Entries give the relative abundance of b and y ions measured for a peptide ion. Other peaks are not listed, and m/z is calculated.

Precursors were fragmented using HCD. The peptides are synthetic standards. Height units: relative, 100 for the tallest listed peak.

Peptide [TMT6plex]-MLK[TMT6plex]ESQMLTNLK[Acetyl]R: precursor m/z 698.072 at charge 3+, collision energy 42
mz:175.119 int:100 (y1)
mz:345.224 int:14 (y2)
mz:361.211 int:62 (b1)
mz:416.280 int:15 (b3^2+)
mz:458.309 int:11 (y3)
mz:474.295 int:27 (b2)
mz:480.801 int:30 (b4^2+)
mz:524.317 int:28 (b5^2+)
mz:572.352 int:13 (y4)
mz:588.347 int:76 (b6^2+)
mz:653.867 int:58 (b7^2+)
mz:673.399 int:27 (y5)
mz:710.409 int:23 (b8^2+)
mz:760.933 int:14 (b9^2+)
mz:786.483 int:21 (y6)
mz:809.961 int:10 (y11^2+)
mz:817.954 int:18 (b10^2+)
mz:831.553 int:3 (b3)
mz:866.503 int:10 (y12^2+)
mz:874.496 int:5 (b11^2+)
mz:917.524 int:14 (y7)
mz:959.549 int:9 (b12^2+)
mz:1045.582 int:8 (y8)
mz:1047.627 int:3 (b5)
mz:1132.614 int:21 (y9)
mz:1175.686 int:4 (b6)
mz:1261.657 int:14 (y10)

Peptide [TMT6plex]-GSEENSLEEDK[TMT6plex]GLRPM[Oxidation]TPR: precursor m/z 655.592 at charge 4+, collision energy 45
mz:175.119 int:53 (y1)
mz:272.172 int:99 (y2)
mz:287.192 int:21 (b1)
mz:309.157 int:2 (y5^2+)
mz:373.219 int:18 (y3)
mz:374.224 int:37 (b2)
mz:434.262 int:5 (y9^3+)
mz:503.266 int:99 (b3)
mz:617.308 int:7 (y5)
mz:632.309 int:100 (b4)
mz:650.890 int:2 (y9^2+)
mz:668.353 int:5 (b14^3+)
mz:746.352 int:74 (b5)
mz:833.384 int:55 (b6)
mz:838.923 int:4 (b11^2+)
mz:867.433 int:13 (b12^2+)
mz:886.493 int:2 (y7)
mz:923.975 int:12 (b13^2+)
mz:946.468 int:15 (b7)
mz:994.525 int:2 (y15^2+)
mz:1050.552 int:2 (b15^2+)
mz:1075.510 int:15 (b8)
mz:1123.568 int:3 (y17^2+)
mz:1204.553 int:6 (b9)
mz:1319.580 int:19 (b10)

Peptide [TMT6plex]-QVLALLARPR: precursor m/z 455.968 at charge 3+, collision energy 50
mz:175.119 int:26 (y1)
mz:272.172 int:20 (y2)
mz:358.229 int:100 (b1)
mz:455.303 int:2 (y8^2+)
mz:457.297 int:66 (b2)
mz:499.310 int:2 (y4)
mz:570.381 int:32 (b3)
mz:612.394 int:3 (y5)
mz:641.418 int:13 (b4)
mz:754.502 int:4 (b5)
mz:796.515 int:1 (y7)
mz:867.586 int:1 (b6)

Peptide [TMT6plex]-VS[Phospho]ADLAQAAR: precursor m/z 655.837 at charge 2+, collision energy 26
mz:175.119 int:57 (y1)
mz:246.156 int:5 (y2)
mz:317.193 int:9 (y3)
mz:329.239 int:45 (b1)
mz:445.252 int:7 (y4)
mz:496.237 int:17 (b2)
mz:516.289 int:15 (y5)
mz:567.274 int:3 (b3)
mz:629.373 int:100 (y6)
mz:682.301 int:38 (b4)
mz:744.400 int:14 (y7)
mz:795.385 int:13 (b5)
mz:815.437 int:48 (y8)
mz:866.422 int:13 (b6)
mz:982.435 int:7 (y9)
mz:994.481 int:8 (b7)
mz:1065.518 int:7 (b8)
mz:1136.555 int:7 (b9)

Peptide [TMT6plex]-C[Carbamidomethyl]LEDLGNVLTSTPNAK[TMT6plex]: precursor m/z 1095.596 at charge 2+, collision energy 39
mz:376.276 int:66 (y1)
mz:390.201 int:43 (b1)
mz:447.313 int:24 (y2)
mz:503.285 int:20 (b2)
mz:632.328 int:30 (b3)
mz:658.409 int:97 (y4)
mz:747.354 int:100 (b4)
mz:759.456 int:18 (y5)
mz:846.488 int:15 (y6)
mz:860.439 int:18 (b5)
mz:917.460 int:17 (b6)
mz:947.536 int:20 (y7)
mz:1031.503 int:34 (b7)
mz:1060.620 int:11 (y8)
mz:1130.571 int:21 (b8)
mz:1243.655 int:7 (b9)

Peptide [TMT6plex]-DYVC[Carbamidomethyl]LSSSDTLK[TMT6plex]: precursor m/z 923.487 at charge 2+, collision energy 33
mz:345.197 int:85 (b1)
mz:376.276 int:96 (y1)
mz:489.360 int:27 (y2)
mz:508.260 int:78 (b2)
mz:590.407 int:100 (y3)
mz:607.329 int:78 (b3)
mz:705.434 int:17 (y4)
mz:767.360 int:61 (b4)
mz:792.466 int:20 (y5)
mz:879.498 int:28 (y6)
mz:880.444 int:48 (b5)
mz:966.531 int:65 (y7)
mz:1054.508 int:8 (b7)
mz:1079.615 int:24 (y8)
mz:1239.645 int:42 (y9)
mz:1256.567 int:34 (b9)
mz:1338.714 int:15 (y10)
mz:1357.614 int:10 (b10)
mz:1470.698 int:7 (b11)
mz:1501.777 int:12 (y11)

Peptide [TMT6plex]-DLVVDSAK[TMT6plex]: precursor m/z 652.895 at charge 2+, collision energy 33
mz:345.197 int:61 (b1)
mz:376.276 int:47 (y1)
mz:447.313 int:11 (y2)
mz:458.281 int:59 (b2)
mz:534.345 int:100 (y3)
mz:557.350 int:67 (b3)
mz:649.372 int:41 (y4)
mz:656.418 int:30 (b4)
mz:748.440 int:49 (y5)
mz:771.445 int:64 (b5)
mz:847.509 int:29 (y6)
mz:858.477 int:13 (b6)
mz:929.514 int:9 (b7)
mz:960.593 int:21 (y7)

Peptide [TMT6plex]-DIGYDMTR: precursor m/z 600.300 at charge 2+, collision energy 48
mz:175.119 int:88 (y1)
mz:276.167 int:9 (y2)
mz:345.197 int:100 (b1)
mz:407.207 int:51 (y3)
mz:458.281 int:20 (b2)
mz:515.303 int:49 (b3)
mz:522.234 int:3 (y4)
mz:678.366 int:13 (b4)
mz:742.319 int:5 (y6)
mz:793.393 int:37 (b5)
mz:855.403 int:14 (y7)

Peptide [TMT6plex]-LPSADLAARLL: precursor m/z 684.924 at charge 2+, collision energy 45
mz:132.102 int:2 (y1)
mz:245.186 int:10 (y2)
mz:343.254 int:100 (b1)
mz:401.287 int:10 (y3)
mz:440.307 int:2 (b2)
mz:472.324 int:9 (y4)
mz:527.339 int:6 (b3)
mz:543.361 int:35 (y5)
mz:562.835 int:3 (b9^2+)
mz:598.376 int:8 (b4)
mz:656.445 int:80 (y6)
mz:713.403 int:75 (b5)
mz:771.472 int:6 (y7)
mz:826.487 int:14 (b6)
mz:842.509 int:5 (y8)
mz:897.524 int:8 (b7)
mz:929.541 int:9 (y9)
mz:968.561 int:4 (b8)
mz:1026.594 int:41 (y10)

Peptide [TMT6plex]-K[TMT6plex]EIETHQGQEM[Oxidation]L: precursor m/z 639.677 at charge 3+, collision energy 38
mz:132.102 int:6 (y1)
mz:279.137 int:26 (y2)
mz:294.218 int:4 (b1^2+)
mz:358.739 int:26 (b2^2+)
mz:408.180 int:4 (y3)
mz:415.281 int:8 (b3^2+)
mz:479.802 int:42 (b4^2+)
mz:530.326 int:59 (b5^2+)
mz:587.428 int:3 (b1)
mz:598.856 int:100 (b6^2+)
mz:662.885 int:37 (b7^2+)
mz:691.396 int:32 (b8^2+)
mz:716.471 int:6 (b2)
mz:755.425 int:19 (b9^2+)
mz:819.946 int:8 (b10^2+)
mz:829.555 int:3 (b3)
mz:958.597 int:11 (b4)
mz:1059.645 int:9 (b5)
mz:1196.704 int:3 (b6)

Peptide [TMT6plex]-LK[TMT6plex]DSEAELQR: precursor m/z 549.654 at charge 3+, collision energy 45
mz:175.119 int:100 (y1)
mz:303.178 int:11 (y2)
mz:343.254 int:18 (b1)
mz:350.760 int:6 (b2^2+)
mz:408.273 int:62 (b3^2+)
mz:416.262 int:36 (y3)
mz:451.789 int:16 (b4^2+)
mz:516.310 int:72 (b5^2+)
mz:545.304 int:7 (y4)
mz:551.829 int:41 (b6^2+)
mz:616.341 int:67 (y5)
mz:652.854 int:6 (y9^2+)
mz:672.892 int:2 (b8^2+)
mz:736.922 int:5 (b9^2+)
mz:815.539 int:3 (b3)
mz:832.416 int:50 (y7)
mz:947.443 int:11 (y8)
mz:1031.614 int:5 (b5)
mz:1102.651 int:3 (b6)
mz:1231.693 int:3 (b7)
mz:1304.701 int:1 (y9)